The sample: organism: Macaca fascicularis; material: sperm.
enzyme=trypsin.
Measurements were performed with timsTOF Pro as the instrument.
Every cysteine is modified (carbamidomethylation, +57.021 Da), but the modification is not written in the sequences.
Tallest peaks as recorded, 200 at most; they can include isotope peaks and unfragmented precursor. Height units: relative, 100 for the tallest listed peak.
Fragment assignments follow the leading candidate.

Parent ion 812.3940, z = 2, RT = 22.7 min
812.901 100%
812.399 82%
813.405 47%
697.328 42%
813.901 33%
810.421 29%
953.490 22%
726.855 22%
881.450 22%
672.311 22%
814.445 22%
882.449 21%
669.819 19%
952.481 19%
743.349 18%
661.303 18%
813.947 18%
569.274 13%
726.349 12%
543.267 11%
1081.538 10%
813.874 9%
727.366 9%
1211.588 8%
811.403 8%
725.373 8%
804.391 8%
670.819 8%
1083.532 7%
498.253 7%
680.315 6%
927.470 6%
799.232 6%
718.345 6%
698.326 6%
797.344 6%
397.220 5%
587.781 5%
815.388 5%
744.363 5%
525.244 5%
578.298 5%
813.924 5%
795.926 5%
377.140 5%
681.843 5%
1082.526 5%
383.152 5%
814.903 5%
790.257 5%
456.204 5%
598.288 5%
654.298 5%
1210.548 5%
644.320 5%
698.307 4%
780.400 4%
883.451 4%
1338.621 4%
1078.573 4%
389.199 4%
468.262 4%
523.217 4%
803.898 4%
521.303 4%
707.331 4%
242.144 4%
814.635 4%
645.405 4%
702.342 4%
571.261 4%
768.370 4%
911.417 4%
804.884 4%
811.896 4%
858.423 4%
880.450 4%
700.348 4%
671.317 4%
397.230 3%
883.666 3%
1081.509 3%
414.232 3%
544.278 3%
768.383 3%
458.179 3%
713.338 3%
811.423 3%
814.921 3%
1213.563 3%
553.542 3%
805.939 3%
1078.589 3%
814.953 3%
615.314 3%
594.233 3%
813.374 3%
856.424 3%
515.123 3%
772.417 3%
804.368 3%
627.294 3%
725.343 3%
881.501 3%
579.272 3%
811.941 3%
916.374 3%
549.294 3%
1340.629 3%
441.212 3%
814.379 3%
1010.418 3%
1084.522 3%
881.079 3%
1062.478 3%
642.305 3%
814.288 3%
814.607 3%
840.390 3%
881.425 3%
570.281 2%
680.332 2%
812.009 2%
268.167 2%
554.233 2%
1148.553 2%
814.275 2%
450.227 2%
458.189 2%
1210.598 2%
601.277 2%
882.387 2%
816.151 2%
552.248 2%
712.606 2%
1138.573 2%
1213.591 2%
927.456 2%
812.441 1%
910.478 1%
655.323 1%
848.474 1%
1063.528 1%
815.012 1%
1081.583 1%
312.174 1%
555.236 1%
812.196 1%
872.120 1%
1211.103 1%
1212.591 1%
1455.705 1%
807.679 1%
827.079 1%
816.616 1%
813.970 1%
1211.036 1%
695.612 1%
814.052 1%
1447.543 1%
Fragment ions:
ion	m/z
y2	312.17
y3	441.21
y4	569.27
y5	697.33
y6	810.42
y7	881.45
y8	952.48
y9	1081.54
y10	1210.55
y11	1338.62
y11^2+	669.82
y12^2+	726.35
b4	414.23
b5	543.27
b6	672.31
b7	743.35
b9	927.47
b13^2+	725.34
y4-17	552.25
y5-17	680.32
y9-18	1063.53
y11-17^2+	661.30
y13-17^2+	768.37
b3-18	268.17
b6-18	654.30
b8-17	797.34
a6	644.32
precursor-17^2+	803.90
precursor^2+	812.40
internal QQEH	523.22
y4 isotope	570.28
y5 isotope	698.33
y6 isotope	811.42
precursor^2+ isotope	812.90
precursor^2+ 2nd isotope	813.41
precursor^2+ 3rd isotope	813.90
y7 isotope	882.45
y7 2nd isotope	883.45
Plausible peptides:
#1 ATLQEEAAIQQEHR	confident, 99%
PTMs: none
Chemical formula: C67H110N22O25
Bond coverage: 12 of 13
Termini: one end was not made by the enzyme